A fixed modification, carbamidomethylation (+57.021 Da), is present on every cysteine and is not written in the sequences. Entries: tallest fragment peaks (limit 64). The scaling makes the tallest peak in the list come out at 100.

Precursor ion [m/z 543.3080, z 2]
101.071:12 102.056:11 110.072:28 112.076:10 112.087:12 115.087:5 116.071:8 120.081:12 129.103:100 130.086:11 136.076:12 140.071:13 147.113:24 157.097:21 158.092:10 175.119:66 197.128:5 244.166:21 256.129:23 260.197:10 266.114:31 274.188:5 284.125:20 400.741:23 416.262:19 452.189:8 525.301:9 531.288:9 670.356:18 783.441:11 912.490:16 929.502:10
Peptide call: GVELRDIQR, probability 0.99
Chemical formula: C45H80N16O15; Monoisotopic mass: 1084.5989 Da; Precursor error: +2.3 ppm; Intensity explained: 55%; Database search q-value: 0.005; Species: Equus caballus; Precursor neutral mass: 1084.601 Da
Assigned peaks:
  101.071 immonium Q
  102.056 immonium E
  112.087 immonium R-NH3
  129.103 a_2
  157.097 b_2
  158.092 y_1-NH3
  175.119 y_1
  400.741 y_6++
  416.262 y_3
  531.288 y_4
  670.356 b_6
  783.441 b_7
  912.490 y_7-NH3

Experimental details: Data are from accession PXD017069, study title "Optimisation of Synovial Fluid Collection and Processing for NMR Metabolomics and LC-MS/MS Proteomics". Organism(s): Equus caballus. Conditions of this sample: material: synovial fluid; digestion: Lys-C then trypsin. Cleavage enzyme: trypsin. Acquisition instrument: Q Exactive.